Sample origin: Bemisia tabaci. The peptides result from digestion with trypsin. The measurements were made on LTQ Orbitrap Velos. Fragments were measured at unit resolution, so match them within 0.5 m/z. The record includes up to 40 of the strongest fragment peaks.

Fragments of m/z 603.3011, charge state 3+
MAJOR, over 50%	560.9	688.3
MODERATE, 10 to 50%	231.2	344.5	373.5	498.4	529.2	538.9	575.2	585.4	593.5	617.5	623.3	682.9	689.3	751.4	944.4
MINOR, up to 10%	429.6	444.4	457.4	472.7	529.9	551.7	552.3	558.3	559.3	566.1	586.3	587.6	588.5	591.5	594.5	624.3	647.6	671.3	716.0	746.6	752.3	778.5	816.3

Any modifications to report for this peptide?
Modifications to report: none.

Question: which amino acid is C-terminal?
Arginine, i.e. R.

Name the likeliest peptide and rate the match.
AMLQMIQQLQGDFER
Reliability: almost certain, 99%
Alternative assignments: none

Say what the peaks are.
b8^2	472.7
b9^2	529.2
y9-18^2	551.7
b5-17	558.3
y9^2	560.9
y4	566.1
b5	575.2
b10^2	593.5
y10^2	617.5
y5	623.3
y5+i	624.3
b6-17	671.3
y11^2	682.9
b6	688.3
b6+i	689.3
y6	751.4
y6+i	752.3
b7	816.3
b8	944.4

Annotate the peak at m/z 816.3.
The annotation at m/z 816.3 is b7, which stands for the first 7 residues (AMLQMIQ), charge 1+.

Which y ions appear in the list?
y4, y5, y6, y9, y10 and y11.

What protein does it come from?
Dynamin (BEMITA_LOCUS5002, A0A9P0A3X1), residues 329 to 343.